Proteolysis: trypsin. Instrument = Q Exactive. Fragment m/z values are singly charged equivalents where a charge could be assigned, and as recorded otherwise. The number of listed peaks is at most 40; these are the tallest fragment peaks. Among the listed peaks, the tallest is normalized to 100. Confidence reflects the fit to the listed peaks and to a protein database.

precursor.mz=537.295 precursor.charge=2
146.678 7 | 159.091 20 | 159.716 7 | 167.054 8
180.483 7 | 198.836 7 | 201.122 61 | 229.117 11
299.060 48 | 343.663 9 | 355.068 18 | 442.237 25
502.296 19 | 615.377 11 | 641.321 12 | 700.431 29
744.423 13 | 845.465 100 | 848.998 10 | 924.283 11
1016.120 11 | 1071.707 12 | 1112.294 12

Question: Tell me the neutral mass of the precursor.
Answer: First m/z − 1.00728, then × 2: 1072.575 Da.

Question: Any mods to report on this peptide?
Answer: Modifications to report: none.

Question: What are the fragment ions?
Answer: 201.122 [a2] | 229.117 [b2] | 502.296 [y4] | 615.377 [y5] | 744.423 [y6] | 845.465 [y7]

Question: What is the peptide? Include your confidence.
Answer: DITELDVLR
Reliability: 99%

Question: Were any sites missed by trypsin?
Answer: Missed cleavages: none.